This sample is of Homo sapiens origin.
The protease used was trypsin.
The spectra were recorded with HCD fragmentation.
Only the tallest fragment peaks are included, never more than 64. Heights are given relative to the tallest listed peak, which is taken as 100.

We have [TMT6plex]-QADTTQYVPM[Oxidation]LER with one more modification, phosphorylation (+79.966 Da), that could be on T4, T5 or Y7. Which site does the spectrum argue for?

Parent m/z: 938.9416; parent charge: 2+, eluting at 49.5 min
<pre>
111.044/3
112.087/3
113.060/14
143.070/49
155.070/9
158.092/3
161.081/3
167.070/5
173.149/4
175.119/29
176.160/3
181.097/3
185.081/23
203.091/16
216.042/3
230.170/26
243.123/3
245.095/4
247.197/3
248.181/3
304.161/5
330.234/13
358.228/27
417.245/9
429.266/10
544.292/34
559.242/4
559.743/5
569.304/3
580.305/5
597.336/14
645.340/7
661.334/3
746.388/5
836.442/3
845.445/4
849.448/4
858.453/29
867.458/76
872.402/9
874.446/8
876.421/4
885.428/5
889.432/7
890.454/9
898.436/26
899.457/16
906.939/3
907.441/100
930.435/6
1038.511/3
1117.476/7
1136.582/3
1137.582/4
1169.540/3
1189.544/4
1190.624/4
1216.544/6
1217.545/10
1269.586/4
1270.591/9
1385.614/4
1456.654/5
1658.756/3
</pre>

Agreement with b5+ at 746.388 and b6+ at 874.446 is found for Y7 but not for T5. The assignment to Y7 agrees with b4+ at 645.340, b5+ at 746.388 and b6+ at 874.446, while the assignment to T4 does not. The site is Y7: [TMT6plex]-QADTTQY[Phospho]VPM[Oxidation]LER.

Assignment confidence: confident, 99%
Peaks accounted for: 112.087 = immonium R-NH3 | 158.092 = y1-NH3+ | 175.119 = y1+ | 216.042 = immonium Y(ph) | 230.170 = intact tag | 304.161 = y2+ | 330.234 = a1+ | 358.228 = b1+ | 417.245 = y3+ | 429.266 = b2+ | 544.292 = b3+ | 597.336 = y5-CH4SO+ | 645.340 = b4+ | 661.334 = y5+ | 746.388 = b5+ | 874.446 = b6+ | 906.939 = parent-CH4SO++ | 1117.476 = b7+ | 1216.544 = b8+ | 1269.586 = y10-CH4SO+